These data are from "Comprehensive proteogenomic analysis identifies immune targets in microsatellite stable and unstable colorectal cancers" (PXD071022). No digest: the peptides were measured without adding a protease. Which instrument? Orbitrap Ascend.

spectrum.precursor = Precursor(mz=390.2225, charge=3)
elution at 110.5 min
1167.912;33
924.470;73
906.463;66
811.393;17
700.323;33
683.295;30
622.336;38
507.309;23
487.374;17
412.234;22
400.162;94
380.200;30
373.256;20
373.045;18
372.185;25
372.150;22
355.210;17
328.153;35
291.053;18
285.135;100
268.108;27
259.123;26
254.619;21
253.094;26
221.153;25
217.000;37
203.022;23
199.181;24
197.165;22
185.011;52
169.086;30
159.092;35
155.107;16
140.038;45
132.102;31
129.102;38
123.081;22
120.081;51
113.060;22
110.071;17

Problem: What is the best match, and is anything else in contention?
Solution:
1. FHDPWKLLI	almost certain, 99%

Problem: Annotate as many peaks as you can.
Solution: 285.135 b2 | 400.162 b3 | 924.470 b7 | 906.463 b7-H2O | 120.081 immonium F | 159.092 immonium W | 132.102 y1 | 683.295 b5 | 412.234 internal-PWK | 811.393 b6 | 110.071 immonium H

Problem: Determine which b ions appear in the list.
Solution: b2, b3, b5, b6 and b7.

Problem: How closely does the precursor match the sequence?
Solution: By calculation the m/z is 390.2220, which means an error of +1.4 ppm.